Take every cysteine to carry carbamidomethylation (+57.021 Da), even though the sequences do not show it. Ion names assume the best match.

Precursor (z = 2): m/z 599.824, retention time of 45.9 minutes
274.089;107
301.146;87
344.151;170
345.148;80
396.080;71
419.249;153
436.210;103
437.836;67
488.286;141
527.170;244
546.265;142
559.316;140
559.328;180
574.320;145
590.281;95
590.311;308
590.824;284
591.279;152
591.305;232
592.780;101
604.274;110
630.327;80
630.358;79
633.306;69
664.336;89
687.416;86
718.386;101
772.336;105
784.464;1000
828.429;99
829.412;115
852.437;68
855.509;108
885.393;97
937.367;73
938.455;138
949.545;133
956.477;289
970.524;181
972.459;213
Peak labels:
y5 574.32
y6 +L 687.42
y7 +P 784.46
y8 +A 855.51
y9 +D 970.52
b3 +DLD 344.15
y8-H2O++ 419.25
precursor-H2O++ 590.82
precursor-NH3++ 591.31
Proposed sequence: DLDAPLSLAQR
Certainty: 0.99
Mods: none
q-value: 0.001
From protein: Metaxin (CHLRE_03g177900v5, A0A2K3DXJ3)
Protein's organism: Chlamydomonas reinhardtii
Residues the ladder does not order: D1-L2, S7-R11

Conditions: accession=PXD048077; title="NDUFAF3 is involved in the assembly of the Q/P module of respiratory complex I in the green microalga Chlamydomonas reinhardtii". Organism of origin: Chlamydomonas reinhardtii. The enzyme used for digestion was trypsin. Instrument used: Q Exactive.